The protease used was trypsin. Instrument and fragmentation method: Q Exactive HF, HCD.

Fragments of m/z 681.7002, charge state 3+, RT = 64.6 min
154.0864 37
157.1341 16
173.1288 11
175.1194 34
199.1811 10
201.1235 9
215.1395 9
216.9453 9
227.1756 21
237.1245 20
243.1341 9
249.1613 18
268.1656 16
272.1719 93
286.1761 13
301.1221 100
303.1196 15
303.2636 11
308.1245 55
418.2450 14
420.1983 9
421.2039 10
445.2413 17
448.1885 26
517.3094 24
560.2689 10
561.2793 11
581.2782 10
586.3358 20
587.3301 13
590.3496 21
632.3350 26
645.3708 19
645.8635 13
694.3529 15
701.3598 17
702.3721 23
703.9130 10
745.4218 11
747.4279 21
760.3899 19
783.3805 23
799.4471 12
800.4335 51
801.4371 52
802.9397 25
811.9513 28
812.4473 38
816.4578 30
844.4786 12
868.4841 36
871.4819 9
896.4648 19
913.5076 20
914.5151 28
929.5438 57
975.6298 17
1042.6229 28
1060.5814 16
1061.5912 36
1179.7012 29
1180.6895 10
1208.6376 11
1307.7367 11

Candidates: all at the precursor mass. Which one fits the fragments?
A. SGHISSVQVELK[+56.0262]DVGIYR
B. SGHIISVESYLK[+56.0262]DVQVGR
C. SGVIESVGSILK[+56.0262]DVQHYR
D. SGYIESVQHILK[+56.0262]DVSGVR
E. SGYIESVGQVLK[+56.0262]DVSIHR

D (SGYIESVQHILK[+56.0262]DVSGVR). Matched b and y ions by option: 1 for A, 1 for B, 2 for C, 16 for D and 8 for E.

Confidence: 90%
Fragment ions:
  929.5438 y8
  308.1245 b3
  812.4473 y14++ isotope
  868.4841 y15++
  175.1194 y1
  816.4578 y7
  1179.7012 y10
  811.9513 y14++
  1042.6229 y9
  632.3350 y6
  802.9397 y14-H2O++
  517.3094 y5
  747.4279 y13++
  590.3496 y10++
  645.3708 y11-H2O++
  418.2450 y4
  645.8635 y11-NH3++
  1307.7367 y11
  421.2039 b4
  703.9130 y12++